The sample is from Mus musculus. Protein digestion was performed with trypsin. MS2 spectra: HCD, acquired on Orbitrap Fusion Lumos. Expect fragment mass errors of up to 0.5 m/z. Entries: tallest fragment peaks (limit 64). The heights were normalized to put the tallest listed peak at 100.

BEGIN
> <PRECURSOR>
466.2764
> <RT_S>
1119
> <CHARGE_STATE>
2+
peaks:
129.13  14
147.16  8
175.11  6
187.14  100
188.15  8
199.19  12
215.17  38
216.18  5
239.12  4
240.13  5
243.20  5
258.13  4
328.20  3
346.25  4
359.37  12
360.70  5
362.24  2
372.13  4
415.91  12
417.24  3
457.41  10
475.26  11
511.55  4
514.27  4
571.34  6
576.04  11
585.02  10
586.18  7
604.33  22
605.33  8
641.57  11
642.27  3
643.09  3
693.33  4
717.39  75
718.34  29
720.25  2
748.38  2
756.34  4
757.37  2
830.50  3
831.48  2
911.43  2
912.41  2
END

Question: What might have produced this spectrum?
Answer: TLLEEKAK
Probability: 99%

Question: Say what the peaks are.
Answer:
- y1-H2O, 129.13
- y1, 147.16
- a2, 187.14
- b2, 215.17
- y3, 346.25
- y6++, 359.37
- y7++, 415.91
- y4, 475.26
- y5, 604.33
- y5 13C, 605.33
- y6, 717.39
- y6 13C, 718.34
- y7, 830.50
- y7 13C, 831.48